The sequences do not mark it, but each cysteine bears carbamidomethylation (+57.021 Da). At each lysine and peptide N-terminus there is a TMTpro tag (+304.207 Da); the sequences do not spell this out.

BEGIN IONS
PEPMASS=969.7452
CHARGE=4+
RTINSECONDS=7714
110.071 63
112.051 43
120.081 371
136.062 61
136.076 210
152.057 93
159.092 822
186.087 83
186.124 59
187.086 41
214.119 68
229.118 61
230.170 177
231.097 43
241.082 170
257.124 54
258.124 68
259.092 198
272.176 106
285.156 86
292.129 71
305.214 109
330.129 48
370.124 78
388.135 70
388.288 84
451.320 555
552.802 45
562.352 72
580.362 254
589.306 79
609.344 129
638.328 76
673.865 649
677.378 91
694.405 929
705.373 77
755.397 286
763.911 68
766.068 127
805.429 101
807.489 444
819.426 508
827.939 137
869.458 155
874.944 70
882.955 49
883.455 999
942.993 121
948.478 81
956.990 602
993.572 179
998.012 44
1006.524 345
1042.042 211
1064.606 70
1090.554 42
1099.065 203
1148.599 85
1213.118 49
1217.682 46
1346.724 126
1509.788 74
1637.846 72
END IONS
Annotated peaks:
ion	m/z
Imm-F	120.081
Imm-Y	136.076
Imm-W	159.092
AN internal	186.087
NV-CO internal	186.124
NV internal	214.119
VE internal	229.118
EE-CO internal	231.097
EE-H2O internal	241.082
QQ internal	257.124
AW internal	258.124
EE internal	259.092
VAN internal	285.156
YQ internal	292.129
intact tag	305.214
EEA internal	330.129
EEE-H2O internal	370.124
EEE internal	388.135
y1	451.320
b7++	552.802
y2-H2O	562.352
y2	580.362
b8++	609.344
b9++	673.865
y3-NH3	677.378
y3	694.405
b10++	755.397
y4	807.489
b11++	819.426
b12-NH3++	874.944
b12++	883.455
b13-NH3++	948.478
b13++	956.990
y5	993.572
b14-NH3++	998.012
b14++	1006.524
b15++	1042.042
y6	1064.606
b16-NH3++	1090.554
b16++	1099.065
b17++	1148.599
b18++	1213.118
b8	1217.682
b9	1346.724
b10	1509.788
b11	1637.846
Possible peptides:
* GQRLEESLEYQQFVANVEEEEAWINEK (0.99)
Molecular formula: C159[13C]14H265N39[15N]4O57
Theoretical neutral mass: 3874.9511 Da
Precursor error: +0.2 ppm
Share of listed intensity explained: 86%
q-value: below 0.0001
Protein: Spectrin alpha chain, non-erythrocytic 1 (SPTAN1, Q13813)
Location: 1863-1889
Taxon: Homo sapiens
Residues the ladder does not order: G1-S7

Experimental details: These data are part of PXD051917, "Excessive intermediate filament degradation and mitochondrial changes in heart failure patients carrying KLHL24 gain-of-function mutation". Sample source (organism): Homo sapiens. The sample was digested using trypsin. MS2 spectra: HCD, acquired on Orbitrap Exploris 480.